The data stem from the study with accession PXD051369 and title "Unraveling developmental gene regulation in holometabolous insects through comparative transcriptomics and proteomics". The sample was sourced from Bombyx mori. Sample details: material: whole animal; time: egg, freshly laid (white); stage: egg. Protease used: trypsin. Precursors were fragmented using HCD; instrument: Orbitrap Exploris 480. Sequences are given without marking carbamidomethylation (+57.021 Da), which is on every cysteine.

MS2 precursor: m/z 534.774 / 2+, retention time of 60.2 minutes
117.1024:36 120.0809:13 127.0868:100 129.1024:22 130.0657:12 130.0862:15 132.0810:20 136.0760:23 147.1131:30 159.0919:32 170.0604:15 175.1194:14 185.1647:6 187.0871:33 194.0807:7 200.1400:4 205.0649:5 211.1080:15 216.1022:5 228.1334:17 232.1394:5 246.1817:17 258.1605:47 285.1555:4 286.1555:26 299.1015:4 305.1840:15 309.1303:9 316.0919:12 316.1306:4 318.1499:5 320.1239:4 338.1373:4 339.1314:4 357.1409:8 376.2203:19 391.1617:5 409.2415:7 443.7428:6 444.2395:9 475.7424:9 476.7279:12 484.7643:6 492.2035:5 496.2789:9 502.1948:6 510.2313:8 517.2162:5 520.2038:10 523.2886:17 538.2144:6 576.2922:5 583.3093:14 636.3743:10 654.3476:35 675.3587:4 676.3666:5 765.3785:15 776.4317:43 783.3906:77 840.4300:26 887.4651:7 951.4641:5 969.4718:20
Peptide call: VWEASSYVK
Probability: 0.99
Next best: none in contention
Modified residues: none
Calculated mass: 1067.5288 Da
Matched intensity: 42%
Bonds covered: 8 of 8
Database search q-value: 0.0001
Protein: Signal peptidase complex subunit 2 (692906, Q2F5W0)
Position in protein: 115-123
Precursor neutral mass: 1067.533 Da
Peak assignments:
ion	m/z
y1-H2O	129.1024
y1-NH3	130.0862
immonium Y	136.0760
y1	147.1131
immonium W	159.0919
y2	246.1817
a2	258.1605
b2	286.1555
int SSY-H2O	320.1239
int SSY	338.1373
y3	409.2415
y8-NH3^2	476.7279
y4	496.2789
y5	583.3093
y6	654.3476
y7-H2O	765.3785
y7	783.3906
y8-H2O	951.4641
y8	969.4718
Probably mixed in: VQGM(+15.99)LFAGTK (2+, m/z 534.28): b2 228.1334, b3 285.1555, y3 305.1840, y4 376.2203, y5 523.2886, y6 636.3743, y8 840.4300